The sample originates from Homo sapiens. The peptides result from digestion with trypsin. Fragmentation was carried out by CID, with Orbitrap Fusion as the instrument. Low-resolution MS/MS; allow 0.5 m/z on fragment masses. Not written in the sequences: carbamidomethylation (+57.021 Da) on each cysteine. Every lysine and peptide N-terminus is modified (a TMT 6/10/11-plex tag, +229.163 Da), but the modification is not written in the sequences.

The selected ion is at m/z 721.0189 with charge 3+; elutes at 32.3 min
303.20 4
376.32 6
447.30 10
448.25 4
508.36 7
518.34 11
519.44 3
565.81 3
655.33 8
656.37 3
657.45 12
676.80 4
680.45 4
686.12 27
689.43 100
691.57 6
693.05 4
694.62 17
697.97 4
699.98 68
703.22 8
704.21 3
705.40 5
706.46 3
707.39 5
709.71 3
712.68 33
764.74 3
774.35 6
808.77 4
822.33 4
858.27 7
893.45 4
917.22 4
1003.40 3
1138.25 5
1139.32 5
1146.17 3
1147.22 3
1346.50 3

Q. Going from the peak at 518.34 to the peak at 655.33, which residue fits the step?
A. With a residue mass of 137.06, histidine (H) matches the gap of 136.99.

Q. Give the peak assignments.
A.
y(1) 376.32
y(2) 447.30
y(3) 518.34
y(4) 655.33
y(7) 2+ 508.36
y(8) 2+ 565.81
y(11) 2+ 694.62
b(5) 774.35
b(11) 1346.50
b(13) 2+ 822.33
b(15) 2+ 893.45
y(11)-NH3 2+ 686.12
y(2) isotope 448.25
y(3) isotope 519.44
y(4) isotope 656.37

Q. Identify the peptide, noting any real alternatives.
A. VLCGDAGEDAECHAAK (99%)

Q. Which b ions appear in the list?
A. b5, b11, b13 and b15.

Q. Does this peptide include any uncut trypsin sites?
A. None were missed.

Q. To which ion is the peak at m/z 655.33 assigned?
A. The annotation at m/z 655.33 is y(4), which stands for the last 4 residues (HAAK), charge 1+.

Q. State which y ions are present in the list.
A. y1, y2, y3, y4, y7, y8 and y11.